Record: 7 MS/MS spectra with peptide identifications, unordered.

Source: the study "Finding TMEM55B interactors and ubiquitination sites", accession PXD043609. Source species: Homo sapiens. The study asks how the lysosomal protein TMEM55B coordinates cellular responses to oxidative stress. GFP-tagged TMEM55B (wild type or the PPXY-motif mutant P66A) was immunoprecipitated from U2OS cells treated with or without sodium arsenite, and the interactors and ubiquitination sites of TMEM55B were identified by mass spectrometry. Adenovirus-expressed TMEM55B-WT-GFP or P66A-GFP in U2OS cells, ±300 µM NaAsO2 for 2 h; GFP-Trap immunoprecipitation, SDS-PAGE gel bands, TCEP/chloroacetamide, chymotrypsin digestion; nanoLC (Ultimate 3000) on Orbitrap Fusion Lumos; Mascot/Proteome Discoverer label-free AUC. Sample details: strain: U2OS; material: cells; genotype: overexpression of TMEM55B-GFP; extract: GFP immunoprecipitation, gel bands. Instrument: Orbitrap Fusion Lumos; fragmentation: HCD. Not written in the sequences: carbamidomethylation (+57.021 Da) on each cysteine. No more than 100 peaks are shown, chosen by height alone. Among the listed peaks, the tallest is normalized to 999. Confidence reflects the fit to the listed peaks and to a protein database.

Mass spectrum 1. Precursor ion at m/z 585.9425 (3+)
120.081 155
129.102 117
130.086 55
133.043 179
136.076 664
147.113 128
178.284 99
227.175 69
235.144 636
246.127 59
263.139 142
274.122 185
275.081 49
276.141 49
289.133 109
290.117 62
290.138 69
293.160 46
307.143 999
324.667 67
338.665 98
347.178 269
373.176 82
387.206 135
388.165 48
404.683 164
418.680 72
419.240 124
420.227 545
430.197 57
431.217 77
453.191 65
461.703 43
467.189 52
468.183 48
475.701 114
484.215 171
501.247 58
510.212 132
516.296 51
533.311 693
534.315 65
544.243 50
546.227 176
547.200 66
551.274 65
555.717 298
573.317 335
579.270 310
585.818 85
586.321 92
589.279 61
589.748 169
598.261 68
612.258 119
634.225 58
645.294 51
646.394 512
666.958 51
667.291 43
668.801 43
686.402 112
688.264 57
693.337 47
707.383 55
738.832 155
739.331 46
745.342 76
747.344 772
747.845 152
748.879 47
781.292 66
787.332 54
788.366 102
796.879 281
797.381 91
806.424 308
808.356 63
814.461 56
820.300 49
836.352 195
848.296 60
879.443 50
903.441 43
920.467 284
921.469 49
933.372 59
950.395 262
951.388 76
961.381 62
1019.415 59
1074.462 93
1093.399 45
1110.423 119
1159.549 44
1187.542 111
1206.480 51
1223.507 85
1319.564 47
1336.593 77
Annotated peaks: y1 +K = 147.113; y2 +C = 307.143; y3 +I = 420.227; y4 +L = 533.311; y5 +L = 646.394; y6 +C = 806.424; y7 +N = 920.467; y9^2 +PC = 589.279; y11^2 +RC = 747.344; y12^2 +V = 796.879; b2 +YV = 263.139; b3 +R = 419.240; b4 +C = 579.270; b5^2 +P = 338.665; b6 +C = 836.352; b6^2 = 418.680; b7 +N = 950.395; b7^2 = 475.701; b8 +C = 1110.423; b8^2 = 555.717; b9 +L = 1223.507; b9^2 = 612.258; b10 +L = 1336.593; b10^2 = 668.801; y1-H2O = 129.102; y1-NH3 = 130.086; y2-H2O = 289.133; y2-NH3 = 290.117; y7-NH3 = 903.441; y11-NH3^2 = 738.832; y12-NH3^2 = 788.366; b7-NH3 = 933.372; b7-NH3^2 = 467.189; b8-NH3 = 1093.399; b8-NH3^2 = 547.200; b9-NH3 = 1206.480; b10-NH3 = 1319.564; a2 = 235.144; a4 = 551.274; a6 = 808.356; LL internal = 227.175; CL-CO internal = 246.127; CL internal = 274.122; CN internal = 275.081; CLL internal = 387.206; NCL internal = 388.165; NCLL internal = 501.247; immonium C(cam) = 133.043; immonium Y = 136.076; y4 iso1 = 534.315; y11-NH3^2 iso1 = 739.331; y11^2 iso1 = 747.845; y12^2 iso1 = 797.381; y7 iso1 = 921.469
What it could be:
1. YVRCPCNCLLICK, 99%
Calculated monoisotopic mass: 1754.8089 Da

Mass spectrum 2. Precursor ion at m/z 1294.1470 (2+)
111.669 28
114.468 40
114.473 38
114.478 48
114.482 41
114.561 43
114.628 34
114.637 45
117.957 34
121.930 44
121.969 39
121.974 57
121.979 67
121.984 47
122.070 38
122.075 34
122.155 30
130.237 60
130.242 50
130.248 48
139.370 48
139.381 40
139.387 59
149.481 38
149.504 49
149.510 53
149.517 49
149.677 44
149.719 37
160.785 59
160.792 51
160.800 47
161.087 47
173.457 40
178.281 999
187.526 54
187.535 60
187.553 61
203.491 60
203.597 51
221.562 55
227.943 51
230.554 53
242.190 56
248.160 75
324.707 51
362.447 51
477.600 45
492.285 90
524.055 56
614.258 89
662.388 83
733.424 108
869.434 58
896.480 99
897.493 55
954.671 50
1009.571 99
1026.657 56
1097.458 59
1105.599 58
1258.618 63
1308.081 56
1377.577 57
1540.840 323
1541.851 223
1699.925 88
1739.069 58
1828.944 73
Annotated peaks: y2 +TK = 248.160; y4 +ML = 492.285; y6 +GI = 662.388; y7 +A = 733.424; y8 +Y = 896.480; y9 +L = 1009.571; y14 = 1540.840; b6-H2O = 614.258; y14 iso1 = 1541.851
What it could be:
1. TVDGMQQEGTPYTGILYAGIMLTK, 90%
Calculated monoisotopic mass: 2586.2710 Da

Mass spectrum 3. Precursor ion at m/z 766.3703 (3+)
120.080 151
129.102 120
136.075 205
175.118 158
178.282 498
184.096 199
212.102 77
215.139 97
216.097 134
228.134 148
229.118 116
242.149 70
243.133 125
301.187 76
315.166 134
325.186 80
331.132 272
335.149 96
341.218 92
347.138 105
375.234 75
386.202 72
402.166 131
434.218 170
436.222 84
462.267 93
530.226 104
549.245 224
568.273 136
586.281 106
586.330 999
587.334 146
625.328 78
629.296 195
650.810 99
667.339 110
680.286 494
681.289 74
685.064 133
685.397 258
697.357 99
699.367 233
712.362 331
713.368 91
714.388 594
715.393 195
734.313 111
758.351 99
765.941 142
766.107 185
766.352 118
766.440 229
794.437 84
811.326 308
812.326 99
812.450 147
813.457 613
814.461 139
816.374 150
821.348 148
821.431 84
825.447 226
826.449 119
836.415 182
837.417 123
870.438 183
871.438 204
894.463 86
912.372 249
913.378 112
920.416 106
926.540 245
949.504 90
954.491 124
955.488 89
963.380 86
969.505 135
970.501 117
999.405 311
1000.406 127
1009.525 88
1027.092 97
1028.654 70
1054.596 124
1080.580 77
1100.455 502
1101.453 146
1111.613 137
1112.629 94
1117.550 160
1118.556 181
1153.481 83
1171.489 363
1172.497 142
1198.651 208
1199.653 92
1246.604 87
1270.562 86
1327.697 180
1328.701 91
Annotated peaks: y1 +R = 175.118; y2 +C = 335.149; y3 +V = 434.218; y4 +D = 549.245; y5 +M = 680.286; y6 +M = 811.326; y7 +T = 912.372; y8 +S = 999.405; y9 +T = 1100.455; y10 +A = 1171.489; y11 +V = 1270.562; b6 = 586.281; b7 +L = 699.367; b8 +I = 812.450; y10-H2O = 1153.481; b6-H2O = 568.273; b8-H2O = 794.437; b10-H2O = 1009.525; a3 = 216.097; SQV internal = 315.166; SQVA internal = 386.202; y5 iso1 = 681.289; y6 iso1 = 812.326; y7 iso1 = 913.378; y8 iso1 = 1000.406; y9 iso1 = 1101.453; y10 iso1 = 1172.497
What it could be:
1. AGDQTLLISQVATSTMMDVCR, 99%
Calculated monoisotopic mass: 2296.0861 Da

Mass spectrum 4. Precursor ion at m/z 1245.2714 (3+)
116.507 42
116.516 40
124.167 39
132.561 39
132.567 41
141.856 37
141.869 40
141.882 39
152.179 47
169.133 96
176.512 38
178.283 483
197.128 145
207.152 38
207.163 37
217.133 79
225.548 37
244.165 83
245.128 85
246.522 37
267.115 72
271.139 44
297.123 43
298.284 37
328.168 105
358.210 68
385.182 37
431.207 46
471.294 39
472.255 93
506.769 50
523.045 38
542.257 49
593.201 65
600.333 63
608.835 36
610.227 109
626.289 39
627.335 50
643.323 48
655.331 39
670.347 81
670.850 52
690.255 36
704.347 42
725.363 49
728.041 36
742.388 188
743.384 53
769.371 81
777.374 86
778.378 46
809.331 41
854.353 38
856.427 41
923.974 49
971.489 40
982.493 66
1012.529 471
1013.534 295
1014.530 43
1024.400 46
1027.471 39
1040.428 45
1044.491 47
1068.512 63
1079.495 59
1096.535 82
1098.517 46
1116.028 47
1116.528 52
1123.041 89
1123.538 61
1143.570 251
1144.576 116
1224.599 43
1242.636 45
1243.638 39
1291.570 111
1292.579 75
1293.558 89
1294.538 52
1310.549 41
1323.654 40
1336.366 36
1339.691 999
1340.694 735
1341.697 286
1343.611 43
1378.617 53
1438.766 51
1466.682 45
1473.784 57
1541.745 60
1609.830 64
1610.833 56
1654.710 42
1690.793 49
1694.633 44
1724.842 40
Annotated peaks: y2 +PK = 244.165; y3 +N = 358.210; y4 +L = 471.294; y5 +E = 600.333; y9 = 1012.529; y9^2 = 506.769; y10 +M = 1143.570; y11 +V = 1242.636; y12 +P = 1339.691; y12^2 = 670.347; y13 +V = 1438.766; y15 +GN = 1609.830; b5 = 610.227; b7 +PF = 854.353; b8 +W = 1040.428; b11 +NGV = 1310.549; b5-NH3 = 593.201; b6-NH3 = 690.255; a2 = 267.115; NGV internal = 271.139; PVM internal = 328.168; NGNV internal = 385.182; PFW internal = 431.207; NPFL internal = 472.255; PFLNGN internal = 643.323; PSLDEL internal = 655.331; y12^2 iso1 = 670.850; y9 iso1 = 1013.534; y9 iso2 = 1014.530; y10 iso1 = 1144.576; y11 iso1 = 1243.638; y12 iso1 = 1340.694; y12 iso2 = 1341.697; y15 iso1 = 1610.833
What it could be:
1. MYSNNPFWNGVQTNPFLNGNVPVMPSLDELNPK, 90%
Calculated monoisotopic mass: 3732.7705 Da

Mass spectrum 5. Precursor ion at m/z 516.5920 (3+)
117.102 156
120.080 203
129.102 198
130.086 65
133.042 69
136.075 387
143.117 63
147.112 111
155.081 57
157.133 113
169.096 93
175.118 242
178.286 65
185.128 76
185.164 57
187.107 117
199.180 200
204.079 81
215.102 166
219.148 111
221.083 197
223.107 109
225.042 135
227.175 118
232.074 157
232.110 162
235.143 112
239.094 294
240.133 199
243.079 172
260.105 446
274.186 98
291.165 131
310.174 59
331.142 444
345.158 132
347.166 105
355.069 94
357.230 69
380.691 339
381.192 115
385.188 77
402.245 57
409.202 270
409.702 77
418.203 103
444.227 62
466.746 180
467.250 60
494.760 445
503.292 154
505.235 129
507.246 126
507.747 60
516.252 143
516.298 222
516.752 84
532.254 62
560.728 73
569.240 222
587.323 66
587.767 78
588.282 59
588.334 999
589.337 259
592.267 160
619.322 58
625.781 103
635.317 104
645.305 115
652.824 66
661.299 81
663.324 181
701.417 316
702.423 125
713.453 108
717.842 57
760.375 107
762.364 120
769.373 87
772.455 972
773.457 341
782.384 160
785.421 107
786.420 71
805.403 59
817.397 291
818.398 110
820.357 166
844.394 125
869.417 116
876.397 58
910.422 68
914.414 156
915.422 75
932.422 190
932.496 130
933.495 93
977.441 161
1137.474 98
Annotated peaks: y1 +R = 175.118; y7 = 876.397; y8 +T = 977.441; y9 +C = 1137.474; y9^2 = 569.240; y10^2 +I = 625.781; y11^2 +A = 661.299; y12^2 +L = 717.842; b2 +IL = 227.175; y9-NH3^2 = 560.728; a2 = 199.180; immonium C(cam) = 133.042; immonium Y = 136.075
What it could be:
1. ILAICTNSYHEAR, 90%
Calculated monoisotopic mass: 1546.7562 Da

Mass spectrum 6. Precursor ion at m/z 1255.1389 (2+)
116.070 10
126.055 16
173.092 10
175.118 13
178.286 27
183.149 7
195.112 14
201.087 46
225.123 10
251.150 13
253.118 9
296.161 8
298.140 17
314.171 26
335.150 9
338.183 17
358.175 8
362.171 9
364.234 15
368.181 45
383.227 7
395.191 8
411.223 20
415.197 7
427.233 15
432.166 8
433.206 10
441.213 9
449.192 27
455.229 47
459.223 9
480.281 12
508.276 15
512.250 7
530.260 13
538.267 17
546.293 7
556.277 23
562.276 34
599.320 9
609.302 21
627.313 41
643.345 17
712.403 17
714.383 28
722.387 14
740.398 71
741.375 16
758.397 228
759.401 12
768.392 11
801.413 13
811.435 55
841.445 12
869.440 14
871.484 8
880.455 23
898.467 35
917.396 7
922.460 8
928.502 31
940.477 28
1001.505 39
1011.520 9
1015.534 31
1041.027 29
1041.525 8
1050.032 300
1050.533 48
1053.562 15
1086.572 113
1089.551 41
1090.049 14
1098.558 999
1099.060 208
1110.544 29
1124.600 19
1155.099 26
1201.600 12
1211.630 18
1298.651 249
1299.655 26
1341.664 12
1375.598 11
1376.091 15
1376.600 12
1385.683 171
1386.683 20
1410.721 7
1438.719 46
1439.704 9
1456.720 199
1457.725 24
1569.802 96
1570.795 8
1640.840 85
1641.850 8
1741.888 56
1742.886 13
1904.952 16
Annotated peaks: y1 +R = 175.118; y2 +C = 335.150; y3 +N = 449.192; y4 +I = 562.276; y6 +PV = 758.397; y7 +I = 871.484; y8 +G = 928.502; y9 +S = 1015.534; y10 +A = 1086.572; y11 +D = 1201.600; y12 +P = 1298.651; y13 +S = 1385.683; y14 +A = 1456.720; y15 +I = 1569.802; y16 +A = 1640.840; y17 +T = 1741.888; y18 +Y = 1904.952; y19^2 +P = 1001.505; y20^2 +P = 1050.032; y21^2 +P = 1098.558; y22^2 +L = 1155.099; b2 +AE = 201.087; b3 +L = 314.171; b4 +P = 411.223; b5 +P = 508.276; b7 +PY = 768.392; b8 +T = 869.440; b9 +A = 940.477; b10 +I = 1053.562; b11 +A = 1124.600; b12 +S = 1211.630; y3-NH3 = 432.166; y6-NH3 = 741.375; y14-H2O = 1438.719; y14-NH3 = 1439.704; y20-H2O^2 = 1041.027; y21-H2O^2 = 1089.551; b3-H2O = 296.161; b9-H2O = 922.460; a2 = 173.092; a4 = 383.227; a5 = 480.281; a7 = 740.398; a8 = 841.445; PP internal = 195.112; PPY internal = 358.175; PYT internal = 362.171; PYTA internal = 433.206; PPPY internal = 455.229; PPYT internal = 459.223; PPYTA internal = 530.260; PYTAI internal = 546.293; PPPYT internal = 556.277; PPPYTA internal = 627.313; PPYTAI internal = 643.345; y6 iso1 = 759.401; y20-H2O^2 iso1 = 1041.525; y20^2 iso1 = 1050.533; y21-H2O^2 iso1 = 1090.049; y21^2 iso1 = 1099.060; y12 iso1 = 1299.655; y13 iso1 = 1386.683; y14 iso1 = 1457.725; y15 iso1 = 1570.795; y16 iso1 = 1641.850; y17 iso1 = 1742.886
What it could be:
1. AELPPPYTAIASPDASGIPVINCR, 99%
Calculated monoisotopic mass: 2508.2683 Da

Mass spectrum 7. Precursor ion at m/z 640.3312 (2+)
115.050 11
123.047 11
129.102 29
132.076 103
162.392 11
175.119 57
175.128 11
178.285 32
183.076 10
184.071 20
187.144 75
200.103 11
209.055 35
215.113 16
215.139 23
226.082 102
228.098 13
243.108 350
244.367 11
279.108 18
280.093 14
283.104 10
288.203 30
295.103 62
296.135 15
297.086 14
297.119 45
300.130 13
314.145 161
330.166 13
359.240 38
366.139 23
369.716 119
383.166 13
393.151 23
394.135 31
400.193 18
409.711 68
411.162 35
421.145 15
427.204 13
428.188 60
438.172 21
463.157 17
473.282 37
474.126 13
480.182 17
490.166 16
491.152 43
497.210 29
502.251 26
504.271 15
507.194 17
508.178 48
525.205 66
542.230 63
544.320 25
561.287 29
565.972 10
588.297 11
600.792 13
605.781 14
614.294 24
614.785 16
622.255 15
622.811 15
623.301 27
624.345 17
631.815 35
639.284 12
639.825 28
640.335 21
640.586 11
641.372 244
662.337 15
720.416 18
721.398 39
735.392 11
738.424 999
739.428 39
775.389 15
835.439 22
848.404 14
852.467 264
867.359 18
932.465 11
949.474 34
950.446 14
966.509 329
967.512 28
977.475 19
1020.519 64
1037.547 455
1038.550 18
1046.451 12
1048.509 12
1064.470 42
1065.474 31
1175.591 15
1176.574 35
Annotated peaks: y1 +R = 175.119; y2 +L = 288.203; y3 +A = 359.240; y4 +N = 473.282; y5 +A = 544.320; y7 +PP = 738.424; y7^2 = 369.716; y8 +N = 852.467; y9 +N = 966.509; y10 +A = 1037.547; b2 +NQ = 243.108; b3 +A = 314.145; b4 +N = 428.188; b5 +N = 542.230; y6-NH3 = 624.345; y7-NH3 = 721.398; y8-NH3 = 835.439; y9-NH3 = 949.474; y10-NH3 = 1020.519; b2-NH3 = 226.082; b3-H2O = 296.135; b3-NH3 = 297.119; b4-NH3 = 411.162; b5-NH3 = 525.205; b6-NH3 = 622.255; a2 = 215.113; a4 = 400.193; prec-NH3^2 = 631.815; QA internal = 200.103; ANN internal = 300.130; y7 iso1 = 739.428; y9 iso1 = 967.512; y10 iso1 = 1038.550
What it could be:
1. NQANNPPANALR, 99%
Calculated monoisotopic mass: 1278.6429 Da